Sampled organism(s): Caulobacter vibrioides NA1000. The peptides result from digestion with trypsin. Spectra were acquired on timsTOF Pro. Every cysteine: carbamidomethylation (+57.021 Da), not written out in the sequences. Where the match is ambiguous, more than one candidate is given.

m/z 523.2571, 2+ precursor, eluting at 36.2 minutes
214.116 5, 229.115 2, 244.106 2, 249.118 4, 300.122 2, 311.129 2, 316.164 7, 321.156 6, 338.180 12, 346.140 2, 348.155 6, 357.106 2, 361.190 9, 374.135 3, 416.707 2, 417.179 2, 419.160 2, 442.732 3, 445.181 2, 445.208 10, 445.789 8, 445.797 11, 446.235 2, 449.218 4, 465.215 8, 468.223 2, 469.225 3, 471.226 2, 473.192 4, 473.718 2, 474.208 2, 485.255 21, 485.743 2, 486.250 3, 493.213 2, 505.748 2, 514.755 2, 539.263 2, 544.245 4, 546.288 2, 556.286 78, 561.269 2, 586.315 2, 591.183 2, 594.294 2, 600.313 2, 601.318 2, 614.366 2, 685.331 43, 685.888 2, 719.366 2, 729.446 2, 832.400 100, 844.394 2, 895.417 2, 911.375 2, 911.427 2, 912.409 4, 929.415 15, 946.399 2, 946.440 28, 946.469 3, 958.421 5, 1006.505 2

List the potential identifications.
- VNFEAFYR (very high)

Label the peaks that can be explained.
y6 832.400, y4 556.286, y5 685.331, y7 946.440, y3 485.255, y7-NH3 929.415, y2 338.180, b3 361.190, y7-NH3++ 465.215, internal FEA 348.155, y2-NH3 321.156, b2 214.116, b5-NH3 544.245, y7++ 473.718, y4-NH3 539.263, y6++ 416.707, p-NH3++ 514.755, b5 561.269, y3-NH3 468.223

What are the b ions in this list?
b2, b3 and b5.

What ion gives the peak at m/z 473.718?
The peak at m/z 473.718 is the ion y7++, which here means the last 7 residues (NFEAFYR), charge 2+.

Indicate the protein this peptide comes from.
3-methylmercaptopropionyl-CoA ligase (CCNA_01382, A0A0H3C6D9), residues 75 to 82.

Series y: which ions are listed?
y2, y3, y4, y5, y6 and y7.